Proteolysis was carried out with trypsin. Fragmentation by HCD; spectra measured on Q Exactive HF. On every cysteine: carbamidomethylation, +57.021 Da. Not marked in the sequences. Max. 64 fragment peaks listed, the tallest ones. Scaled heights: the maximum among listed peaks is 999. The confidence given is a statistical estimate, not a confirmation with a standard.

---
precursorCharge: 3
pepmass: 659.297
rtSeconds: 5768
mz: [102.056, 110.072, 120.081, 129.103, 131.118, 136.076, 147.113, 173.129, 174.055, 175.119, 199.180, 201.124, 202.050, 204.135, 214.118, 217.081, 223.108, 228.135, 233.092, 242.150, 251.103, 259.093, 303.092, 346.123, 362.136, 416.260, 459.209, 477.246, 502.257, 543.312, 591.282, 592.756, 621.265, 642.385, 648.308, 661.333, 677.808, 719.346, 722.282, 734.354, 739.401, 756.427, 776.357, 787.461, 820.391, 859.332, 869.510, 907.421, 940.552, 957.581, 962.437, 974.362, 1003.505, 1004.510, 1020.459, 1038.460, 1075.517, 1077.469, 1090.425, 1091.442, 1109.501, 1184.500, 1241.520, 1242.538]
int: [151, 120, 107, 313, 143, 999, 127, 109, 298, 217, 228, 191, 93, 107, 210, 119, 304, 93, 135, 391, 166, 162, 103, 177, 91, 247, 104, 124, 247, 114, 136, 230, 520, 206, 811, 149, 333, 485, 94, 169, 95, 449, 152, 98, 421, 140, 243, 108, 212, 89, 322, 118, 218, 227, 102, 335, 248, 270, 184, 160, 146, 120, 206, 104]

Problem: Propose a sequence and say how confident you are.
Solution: YSEEILGPLDHDDQCGK
Probability: 99%

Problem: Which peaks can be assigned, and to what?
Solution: y1 at 147.113 | y2 at 204.135 | y6 at 722.282 | y7 at 859.332 | y8 at 974.362 | y10 at 1184.500 | y10++ at 592.756 | y11 at 1241.520 | y11++ at 621.265 | y12++ at 677.808 | y13++ at 734.354 | b2 at 251.103 | y1-H2O at 129.103 | b2-H2O at 233.092 | b3-H2O at 362.136 | a2 at 223.108 | int(SEE) at 346.123 | int(SEEI) at 459.209 | immonium E at 102.056 | immonium H at 110.072 | immonium Y at 136.076